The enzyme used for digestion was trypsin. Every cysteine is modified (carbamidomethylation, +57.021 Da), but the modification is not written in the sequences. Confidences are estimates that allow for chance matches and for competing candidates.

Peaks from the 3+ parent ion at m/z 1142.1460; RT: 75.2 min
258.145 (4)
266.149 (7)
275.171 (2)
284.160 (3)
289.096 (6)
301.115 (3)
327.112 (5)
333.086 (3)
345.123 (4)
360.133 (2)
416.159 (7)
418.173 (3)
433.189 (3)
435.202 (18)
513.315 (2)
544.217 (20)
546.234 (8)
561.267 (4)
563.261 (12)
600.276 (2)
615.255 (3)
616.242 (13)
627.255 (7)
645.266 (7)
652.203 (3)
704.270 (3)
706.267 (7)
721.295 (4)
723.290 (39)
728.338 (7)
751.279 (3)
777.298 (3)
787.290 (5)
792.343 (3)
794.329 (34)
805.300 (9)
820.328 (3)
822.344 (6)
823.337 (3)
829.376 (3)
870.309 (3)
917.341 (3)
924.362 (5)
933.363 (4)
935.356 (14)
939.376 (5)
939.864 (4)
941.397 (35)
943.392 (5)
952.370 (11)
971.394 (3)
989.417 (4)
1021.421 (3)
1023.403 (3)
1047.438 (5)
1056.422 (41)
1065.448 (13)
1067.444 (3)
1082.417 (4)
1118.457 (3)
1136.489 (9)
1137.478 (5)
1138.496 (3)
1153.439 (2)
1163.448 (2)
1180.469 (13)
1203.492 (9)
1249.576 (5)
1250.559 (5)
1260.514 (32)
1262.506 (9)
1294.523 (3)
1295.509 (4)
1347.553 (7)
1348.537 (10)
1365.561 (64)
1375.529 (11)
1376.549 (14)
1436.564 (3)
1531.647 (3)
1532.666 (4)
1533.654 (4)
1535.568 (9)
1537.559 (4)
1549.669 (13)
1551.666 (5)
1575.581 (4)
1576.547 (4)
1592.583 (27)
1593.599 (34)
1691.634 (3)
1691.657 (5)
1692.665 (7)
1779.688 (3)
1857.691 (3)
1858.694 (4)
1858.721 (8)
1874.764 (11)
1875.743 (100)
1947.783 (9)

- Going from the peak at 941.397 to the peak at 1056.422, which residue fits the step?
  The residue mass of aspartate (D) is 115.027, which matches the gap of 115.025.

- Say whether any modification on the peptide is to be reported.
  Nope.

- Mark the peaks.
  275.171 = y2 +QK | 435.202 = y3 +C | 563.261 = y4 +Q | 723.290 = y5 +C | 794.329 = y6 +A | 941.397 = y7 +F | 1056.422 = y8 +D | 1203.492 = y9 +F | 1260.514 = y10 +G | 1375.529 = y11 +D | 1535.568 = y12 +C | 1592.583 = y13 +G | 1691.657 = y14 +V | 1875.743 = y16 +PS | 1118.457 = y29^3 | 600.276 = b6 | 728.338 = b7 +Q | 989.417 = b9 +TC | 1136.489 = b10 +F | 1249.576 = b11 +I | 1549.669 = b14 +DNA | 258.145 = y2-NH3 | 418.173 = y3-NH3 | 546.234 = y4-NH3 | 706.267 = y5-NH3 | 777.298 = y6-NH3 | 924.362 = y7-NH3 | 1575.581 = y13-NH3 | 1858.721 = y16-NH3 | 1532.666 = b14-NH3 | 266.149 = int PSV-H2O | 284.160 = int PSV | 289.096 = int CQ | 301.115 = int DNA | 327.112 = int PSC-H2O | 333.086 = int GCD | 345.123 = int PSC | 360.133 = int CAQ | 416.159 = int PSCA | 544.217 = int PSCAQ | 616.242 = int PSVGCD | 645.266 = int PSCAQT | 1593.599 = y13 isotope | 1692.665 = y14 isotope

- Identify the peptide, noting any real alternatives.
  AIPSCAQTCFIDNAPSVGCDGFDFACQCQK 99%